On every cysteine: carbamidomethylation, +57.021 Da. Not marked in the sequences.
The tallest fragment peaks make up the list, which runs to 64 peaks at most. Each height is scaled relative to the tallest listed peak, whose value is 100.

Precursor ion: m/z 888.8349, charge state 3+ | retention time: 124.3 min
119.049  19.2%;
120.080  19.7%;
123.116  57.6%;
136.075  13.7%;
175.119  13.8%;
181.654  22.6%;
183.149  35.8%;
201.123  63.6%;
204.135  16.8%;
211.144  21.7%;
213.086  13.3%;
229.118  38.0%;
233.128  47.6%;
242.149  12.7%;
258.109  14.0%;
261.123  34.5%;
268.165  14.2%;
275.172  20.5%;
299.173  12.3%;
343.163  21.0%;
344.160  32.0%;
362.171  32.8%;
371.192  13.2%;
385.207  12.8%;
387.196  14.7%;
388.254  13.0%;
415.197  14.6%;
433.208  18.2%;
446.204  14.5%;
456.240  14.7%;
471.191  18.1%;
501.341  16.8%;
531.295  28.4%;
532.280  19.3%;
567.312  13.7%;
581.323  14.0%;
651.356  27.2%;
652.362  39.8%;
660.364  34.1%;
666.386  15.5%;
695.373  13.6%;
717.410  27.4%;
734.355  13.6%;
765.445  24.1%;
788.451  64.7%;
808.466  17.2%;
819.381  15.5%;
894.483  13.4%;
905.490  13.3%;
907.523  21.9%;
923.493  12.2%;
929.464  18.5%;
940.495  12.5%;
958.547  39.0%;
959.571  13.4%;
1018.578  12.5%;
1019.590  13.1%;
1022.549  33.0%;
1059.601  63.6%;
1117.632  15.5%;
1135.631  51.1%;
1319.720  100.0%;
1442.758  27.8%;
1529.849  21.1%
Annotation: 136.075 is immonium Y; 183.149 is internal LP-CO; 201.123 is a2; 204.135 is y2; 211.144 is internal LP; 229.118 is b2; 233.128 is internal PY-CO; 242.149 is internal QL; 258.109 is internal EQ; 261.123 is internal PY; 268.165 is internal PVA; 275.172 is y3; 344.160 is internal PYT-H2O; 362.171 is internal PYT; 371.192 is internal IEQ; 385.207 is b4; 388.254 is y4; 433.208 is internal PYTA; 501.341 is y5; 581.323 is b6; 651.356 is y13-H2O(2+); 652.362 is b7; 660.364 is y13(2+); 717.410 is y7; 765.445 is b8; 788.451 is y8; 894.483 is b9; 958.547 is y10; 1022.549 is b10; 1059.601 is y11; 1117.632 is b11-H2O; 1135.631 is b11; 1319.720 is y13; 1529.849 is y15
Proposed peptide: DIVGPVAIEQLPIPYTAVATDLLAGK
Posterior probability: 0.99
Chemical formula: C123H202N28O37
Monoisotopic mass: 2663.4786 Da
Mass error: +1.6 ppm
Intensity explained: 66%
Cleavages seen: 17 of 25
Organism: Mycobacterium tuberculosis
Precursor neutral mass: 2663.483 Da

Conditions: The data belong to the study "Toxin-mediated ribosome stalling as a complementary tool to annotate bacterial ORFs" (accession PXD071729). The sample comes from Mycobacterium tuberculosis H37Rv. Digestion was done with trypsin. Acquisition instrument: Orbitrap Eclipse.